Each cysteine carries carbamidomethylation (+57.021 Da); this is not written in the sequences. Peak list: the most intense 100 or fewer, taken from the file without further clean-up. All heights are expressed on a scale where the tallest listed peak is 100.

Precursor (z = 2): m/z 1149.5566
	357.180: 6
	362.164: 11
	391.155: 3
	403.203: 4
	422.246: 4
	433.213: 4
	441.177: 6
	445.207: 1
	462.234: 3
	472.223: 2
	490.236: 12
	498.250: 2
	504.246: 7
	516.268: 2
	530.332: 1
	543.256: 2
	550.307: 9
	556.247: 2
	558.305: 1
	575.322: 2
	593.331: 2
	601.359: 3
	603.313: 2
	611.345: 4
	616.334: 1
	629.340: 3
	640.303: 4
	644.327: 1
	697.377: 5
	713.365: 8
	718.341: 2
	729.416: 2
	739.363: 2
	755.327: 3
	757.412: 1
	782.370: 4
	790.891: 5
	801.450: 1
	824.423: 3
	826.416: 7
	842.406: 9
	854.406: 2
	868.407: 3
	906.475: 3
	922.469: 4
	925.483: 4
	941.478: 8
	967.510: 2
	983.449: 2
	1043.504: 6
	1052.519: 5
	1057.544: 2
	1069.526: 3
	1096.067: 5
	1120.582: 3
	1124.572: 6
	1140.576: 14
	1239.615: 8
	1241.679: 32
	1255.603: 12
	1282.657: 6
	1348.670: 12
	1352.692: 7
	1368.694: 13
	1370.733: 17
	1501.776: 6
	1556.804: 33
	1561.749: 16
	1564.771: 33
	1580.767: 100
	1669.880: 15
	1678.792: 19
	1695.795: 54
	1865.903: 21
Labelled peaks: -
Proposed sequence: unidentified
Precursor neutral mass: 2297.099 Da

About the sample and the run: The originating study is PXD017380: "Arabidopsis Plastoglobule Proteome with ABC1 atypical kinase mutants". Source species: Arabidopsis thaliana. Digest: trypsin. The measurements were made on Q Exactive.